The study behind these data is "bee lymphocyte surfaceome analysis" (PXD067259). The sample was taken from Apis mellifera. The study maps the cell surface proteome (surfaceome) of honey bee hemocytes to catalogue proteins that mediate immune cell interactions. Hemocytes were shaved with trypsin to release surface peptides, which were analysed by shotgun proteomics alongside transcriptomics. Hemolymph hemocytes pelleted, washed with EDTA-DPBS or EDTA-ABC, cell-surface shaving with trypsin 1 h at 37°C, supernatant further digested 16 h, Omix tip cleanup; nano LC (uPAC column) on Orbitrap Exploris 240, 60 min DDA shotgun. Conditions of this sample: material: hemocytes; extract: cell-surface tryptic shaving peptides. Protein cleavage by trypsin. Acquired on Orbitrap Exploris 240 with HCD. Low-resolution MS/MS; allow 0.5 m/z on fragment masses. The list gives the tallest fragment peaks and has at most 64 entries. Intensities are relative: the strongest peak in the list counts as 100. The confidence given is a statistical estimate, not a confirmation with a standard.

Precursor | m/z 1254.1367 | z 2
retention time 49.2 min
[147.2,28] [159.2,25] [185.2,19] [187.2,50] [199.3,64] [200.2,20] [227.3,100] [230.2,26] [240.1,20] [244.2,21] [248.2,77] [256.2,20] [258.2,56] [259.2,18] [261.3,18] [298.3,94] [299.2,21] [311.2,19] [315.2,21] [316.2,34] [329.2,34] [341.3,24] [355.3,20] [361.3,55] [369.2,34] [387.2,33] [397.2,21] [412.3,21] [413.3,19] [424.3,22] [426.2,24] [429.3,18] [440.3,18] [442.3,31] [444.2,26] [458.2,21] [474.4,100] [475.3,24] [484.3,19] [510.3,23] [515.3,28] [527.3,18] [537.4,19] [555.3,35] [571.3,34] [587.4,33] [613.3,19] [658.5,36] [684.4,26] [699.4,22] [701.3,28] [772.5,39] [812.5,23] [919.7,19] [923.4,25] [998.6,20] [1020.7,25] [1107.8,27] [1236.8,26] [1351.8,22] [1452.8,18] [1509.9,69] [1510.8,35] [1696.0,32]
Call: LLAAGEEQWGTDESTFNAILITK
Match confidence: 99%
Formula: C112H175N27O38
Calculated mass: 2506.2591 Da
Mass error: -0.1 ppm
Bond coverage: 20 of 22
From protein: Annexin (LOC409533, A0A7M7TFN0)
Position in protein: 185-207
Taxon: Apis mellifera
Measured neutral mass: 2506.259 Da
Residues the ladder does not order: G5-E6
Assignments:
147.2 y1
159.2 Imm-W
199.3 a2
227.3 b2
230.2 y2-H2O
248.2 y2
298.3 b3
341.3 a4
361.3 y3
369.2 b4
474.4 y4
475.3 y4 isotope
527.3 a6
537.4 b6-H2O
555.3 b6
587.4 y5
658.5 y6
684.4 b7
772.5 y7
812.5 b8
919.7 y8
998.6 b9
1020.7 y9
1107.8 y10
1236.8 y11
1351.8 y12
1452.8 y13
1509.9 y14
1510.8 y14 isotope
1696.0 y15